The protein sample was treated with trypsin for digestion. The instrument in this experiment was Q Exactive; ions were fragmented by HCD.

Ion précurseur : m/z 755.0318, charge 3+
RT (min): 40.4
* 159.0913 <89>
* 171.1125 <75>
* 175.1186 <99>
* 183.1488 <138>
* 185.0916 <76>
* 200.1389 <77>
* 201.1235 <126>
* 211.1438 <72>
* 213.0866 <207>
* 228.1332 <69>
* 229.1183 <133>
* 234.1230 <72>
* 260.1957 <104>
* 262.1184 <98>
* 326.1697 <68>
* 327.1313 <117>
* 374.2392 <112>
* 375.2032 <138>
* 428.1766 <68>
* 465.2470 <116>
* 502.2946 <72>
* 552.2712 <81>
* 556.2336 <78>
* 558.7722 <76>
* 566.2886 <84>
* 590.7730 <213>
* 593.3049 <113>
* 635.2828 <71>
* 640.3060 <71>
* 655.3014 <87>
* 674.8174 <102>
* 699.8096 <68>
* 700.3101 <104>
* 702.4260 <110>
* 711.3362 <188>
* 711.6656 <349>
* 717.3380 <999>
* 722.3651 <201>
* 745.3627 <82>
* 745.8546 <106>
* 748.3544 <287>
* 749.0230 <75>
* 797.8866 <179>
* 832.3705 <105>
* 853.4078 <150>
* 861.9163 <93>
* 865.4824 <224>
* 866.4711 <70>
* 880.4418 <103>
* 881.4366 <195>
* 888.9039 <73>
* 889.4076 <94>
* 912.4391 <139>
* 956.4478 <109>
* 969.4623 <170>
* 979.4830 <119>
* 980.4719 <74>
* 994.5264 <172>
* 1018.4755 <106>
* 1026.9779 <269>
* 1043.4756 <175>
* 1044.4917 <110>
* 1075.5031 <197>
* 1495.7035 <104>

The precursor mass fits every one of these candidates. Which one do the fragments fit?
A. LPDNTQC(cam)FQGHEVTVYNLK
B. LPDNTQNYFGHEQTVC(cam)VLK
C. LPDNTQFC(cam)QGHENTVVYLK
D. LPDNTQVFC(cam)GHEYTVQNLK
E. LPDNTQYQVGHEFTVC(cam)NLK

The answer is D.

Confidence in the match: confident, 99%
Annotation:
- 717.3380: y18+++
- 748.3544: y12++
- 1026.9779: y17++
- 865.4824: y7+
- 1075.5031: b9+
- 797.8866: y13++
- 994.5264: y8+
- 969.4623: y16++
- 853.4078: y14-NH3++
- 912.4391: y15++
- 183.1488: a2+
- 375.2032: internal-QVF
- 327.1313: internal-PDN
- 374.2392: y3+
- 702.4260: y6+
- 1018.4755: y17-NH3++
- 700.3101: b12++ isotope
- 260.1957: y2+
- 1495.7035: y12+
- 674.8174: y11++
- 861.9163: y14++
- 655.3014: internal-PDNTQV
- 566.2886: y9++
- 556.2336: internal-PDNTQ
- 749.0230: precursor-H2O+++
- 502.2946: y4+
- 211.1438: b2+
- 635.2828: b11++
- 428.1766: internal-PDNT
- 326.1697: b3+
- 699.8096: b12++